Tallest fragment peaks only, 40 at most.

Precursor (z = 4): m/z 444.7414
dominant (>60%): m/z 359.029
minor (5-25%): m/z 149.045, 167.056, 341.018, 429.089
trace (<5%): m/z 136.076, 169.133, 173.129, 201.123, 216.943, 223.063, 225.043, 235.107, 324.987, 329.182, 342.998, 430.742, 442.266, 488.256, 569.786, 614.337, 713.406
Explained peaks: {"b3": 329.18, "imm(Y)": 136.08, "y9 2+": 569.79, "y5": 614.34, "a2": 173.13, "y8 2+": 488.26, "b4": 442.27, "y7 2+": 430.74, "y6": 713.41, "b2": 201.12}
Putative peptide: TVQIPVYDFVSHSRK [90%]
Formula: C81H126N22O23
Calculated mass: 1774.9366 Da
Matched intensity: 10%
Protein's organism: Mus musculus
Order not shown by the fragments: T1-V2, P5-V6, S11-K15

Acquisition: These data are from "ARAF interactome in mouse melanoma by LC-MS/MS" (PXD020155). The sample analysed here came from Mus musculus. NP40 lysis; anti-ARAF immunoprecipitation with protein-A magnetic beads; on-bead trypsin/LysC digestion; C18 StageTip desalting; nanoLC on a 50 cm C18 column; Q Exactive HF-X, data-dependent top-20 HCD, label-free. Experimental condition: strain: NRAS-mutated mouse melanoma cells; material: cultured melanoma cells; medium: HAM F-12 with 10% fetal bovine serum; extract: anti-ARAF immunoprecipitation, on-bead tryptic digest. Proteins were proteolysed with trypsin. Fragmentation: HCD; instrument: Q Exactive HF-X.